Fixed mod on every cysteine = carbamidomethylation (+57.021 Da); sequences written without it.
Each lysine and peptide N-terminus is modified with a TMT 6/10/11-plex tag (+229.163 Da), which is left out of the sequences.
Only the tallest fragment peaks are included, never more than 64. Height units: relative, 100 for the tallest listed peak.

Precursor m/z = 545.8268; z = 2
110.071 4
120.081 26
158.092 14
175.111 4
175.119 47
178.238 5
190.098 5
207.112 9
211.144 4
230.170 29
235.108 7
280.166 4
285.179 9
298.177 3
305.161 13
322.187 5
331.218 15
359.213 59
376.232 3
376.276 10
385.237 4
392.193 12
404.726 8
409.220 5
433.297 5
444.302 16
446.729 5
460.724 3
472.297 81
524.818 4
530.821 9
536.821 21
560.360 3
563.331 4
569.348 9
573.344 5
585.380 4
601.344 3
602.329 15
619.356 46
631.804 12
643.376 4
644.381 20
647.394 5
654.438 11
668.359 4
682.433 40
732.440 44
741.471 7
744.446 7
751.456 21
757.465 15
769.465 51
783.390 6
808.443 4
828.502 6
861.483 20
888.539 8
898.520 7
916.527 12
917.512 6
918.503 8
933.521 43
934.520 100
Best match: EIPLSFR, almost certain
PTMs: only the fixed ones; Chemical formula: C48[13C]4H84N11[15N]O13; Monoisotopic mass: 1089.6385 Da; Cleavages seen: 6 of 6; Organism: Felis catus; Neutral mass: 1089.639 Da; Order not shown by the fragments: none
Peaks accounted for:
m/z 120.081: imm F
m/z 158.092: y(1)-NH3
m/z 175.119: y(1)
m/z 207.112: SF-CO internal
m/z 211.144: IP internal
m/z 230.170: tag ion
m/z 235.108: SF internal
m/z 280.166: PLS-H2O internal
m/z 298.177: PLS internal
m/z 305.161: y(2)-NH3
m/z 322.187: y(2)
m/z 331.218: a(1)
m/z 359.213: b(1)
m/z 392.193: y(3)-NH3
m/z 409.220: y(3)
m/z 444.302: a(2)
m/z 472.297: b(2)
m/z 536.821: precursor-H2O²⁺
m/z 569.348: b(3)
m/z 601.344: y(5)-H2O
m/z 602.329: y(5)-NH3
m/z 619.356: y(5)
m/z 654.438: a(4)
m/z 682.433: b(4)
m/z 732.440: y(6)
m/z 741.471: a(5)
m/z 751.456: b(5)-H2O
m/z 769.465: b(5)
m/z 888.539: a(6)
m/z 898.520: b(6)-H2O
m/z 916.527: b(6)
Probable co-eluting peptide: EITALAPSTM[Oxidation]K (3+), giving y(1) 376.276, b(3) 573.344, b(4) 644.381, b(5) 757.465, y(5) 808.443, b(6) 828.502

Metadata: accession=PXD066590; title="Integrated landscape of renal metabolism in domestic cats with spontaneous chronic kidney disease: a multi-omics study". Source species: Felis catus. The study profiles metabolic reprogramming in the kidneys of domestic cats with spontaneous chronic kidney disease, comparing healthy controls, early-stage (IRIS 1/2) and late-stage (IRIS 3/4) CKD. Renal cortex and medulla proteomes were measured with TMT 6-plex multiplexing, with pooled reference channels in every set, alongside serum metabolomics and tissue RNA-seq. Recorded for this sample: material: kidney medulla. Digestion: trypsin. Data were collected on Orbitrap Fusion Lumos.